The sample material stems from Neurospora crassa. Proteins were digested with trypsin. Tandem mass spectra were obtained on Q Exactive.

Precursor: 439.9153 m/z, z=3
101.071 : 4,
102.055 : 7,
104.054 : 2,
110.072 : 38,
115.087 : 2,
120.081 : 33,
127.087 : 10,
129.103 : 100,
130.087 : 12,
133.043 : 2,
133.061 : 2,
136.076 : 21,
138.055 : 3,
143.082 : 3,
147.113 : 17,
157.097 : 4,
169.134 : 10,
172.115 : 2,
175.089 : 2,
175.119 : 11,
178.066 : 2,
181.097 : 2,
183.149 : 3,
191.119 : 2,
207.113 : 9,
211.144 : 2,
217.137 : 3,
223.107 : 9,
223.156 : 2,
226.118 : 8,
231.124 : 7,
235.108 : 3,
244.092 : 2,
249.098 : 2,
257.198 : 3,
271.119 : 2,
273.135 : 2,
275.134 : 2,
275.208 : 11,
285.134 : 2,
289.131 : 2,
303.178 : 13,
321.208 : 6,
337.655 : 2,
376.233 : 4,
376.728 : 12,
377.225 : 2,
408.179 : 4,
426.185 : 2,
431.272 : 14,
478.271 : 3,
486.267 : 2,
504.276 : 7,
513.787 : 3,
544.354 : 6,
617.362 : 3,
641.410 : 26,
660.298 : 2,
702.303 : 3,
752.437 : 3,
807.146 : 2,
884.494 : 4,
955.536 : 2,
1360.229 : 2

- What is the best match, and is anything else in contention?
  KYAADQPLKGAR
Match confidence: 99%

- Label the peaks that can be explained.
  641.41 -> y6; 136.08 -> Imm-Y; 431.27 -> y4; 303.18 -> y3; 376.73 -> y7-NH3(2+); 175.12 -> y1; 544.35 -> y5; 321.21 -> y6(2+); 884.49 -> y8; 101.07 -> Imm-Q; 752.44 -> y7-NH3; 478.27 -> y9(2+); 513.79 -> y10(2+); 275.13 -> b5(2+); 955.54 -> y9; 660.30 -> b6-NH3